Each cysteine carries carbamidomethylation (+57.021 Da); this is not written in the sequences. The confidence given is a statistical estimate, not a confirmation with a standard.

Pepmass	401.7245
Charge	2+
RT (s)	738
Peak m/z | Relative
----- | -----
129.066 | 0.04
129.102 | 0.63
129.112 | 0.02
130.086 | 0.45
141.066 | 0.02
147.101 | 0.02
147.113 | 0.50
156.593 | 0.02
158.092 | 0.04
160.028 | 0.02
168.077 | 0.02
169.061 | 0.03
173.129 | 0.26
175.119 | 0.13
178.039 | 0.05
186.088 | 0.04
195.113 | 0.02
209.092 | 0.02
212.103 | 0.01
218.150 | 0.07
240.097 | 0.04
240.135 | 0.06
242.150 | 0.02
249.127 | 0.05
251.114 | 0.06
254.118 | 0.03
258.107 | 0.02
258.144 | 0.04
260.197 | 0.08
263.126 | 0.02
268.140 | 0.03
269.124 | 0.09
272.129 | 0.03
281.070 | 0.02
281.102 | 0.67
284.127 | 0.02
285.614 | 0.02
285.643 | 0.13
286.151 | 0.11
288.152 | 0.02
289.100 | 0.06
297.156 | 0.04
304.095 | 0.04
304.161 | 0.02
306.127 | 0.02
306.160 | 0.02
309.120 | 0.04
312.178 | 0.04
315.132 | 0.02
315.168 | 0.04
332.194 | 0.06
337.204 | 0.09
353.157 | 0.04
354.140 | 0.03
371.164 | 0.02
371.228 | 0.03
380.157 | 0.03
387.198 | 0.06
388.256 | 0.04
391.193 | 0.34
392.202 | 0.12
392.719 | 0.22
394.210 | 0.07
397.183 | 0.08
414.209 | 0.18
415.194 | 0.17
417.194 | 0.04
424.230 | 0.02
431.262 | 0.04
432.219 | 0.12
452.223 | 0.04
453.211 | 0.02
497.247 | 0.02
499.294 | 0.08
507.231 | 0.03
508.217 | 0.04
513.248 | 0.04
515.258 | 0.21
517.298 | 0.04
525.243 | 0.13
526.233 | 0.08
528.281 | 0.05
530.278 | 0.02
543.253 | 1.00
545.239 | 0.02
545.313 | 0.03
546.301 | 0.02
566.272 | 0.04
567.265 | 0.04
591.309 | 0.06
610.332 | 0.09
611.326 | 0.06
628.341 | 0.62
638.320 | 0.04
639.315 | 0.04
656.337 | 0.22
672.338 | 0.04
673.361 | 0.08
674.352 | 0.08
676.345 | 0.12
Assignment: KELAGER
Estimated confidence: 70%
Also possible: another sequence or form, 30%
Annotation: {"immonium R": 129.112, "y(1)-NH3": 158.092, "y(1)": 175.119, "int AGE-H2O": 240.097, "b(2)-H2O": 240.135, "int LAG": 242.150, "int AGE": 258.107, "b(2)": 258.144, "y(2)-H2O": 286.151, "y(2)": 304.161, "b(6)-NH3++": 306.160, "b(3)": 371.228, "parent-H2O++": 392.719, "y(4)-H2O": 414.209, "y(4)-NH3": 415.194, "y(4)": 432.219, "b(5)": 499.294, "y(5)-NH3": 528.281, "y(5)": 545.313, "b(6)": 628.341, "y(6)-H2O": 656.337, "y(6)": 674.352}

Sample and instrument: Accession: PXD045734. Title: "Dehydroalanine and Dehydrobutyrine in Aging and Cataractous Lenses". Sample organism: Homo sapiens. Experimental condition: material: lens fiber cells; extract: urea-insoluble fraction. Cleavage enzyme: trypsin. Acquired on Q Exactive with HCD.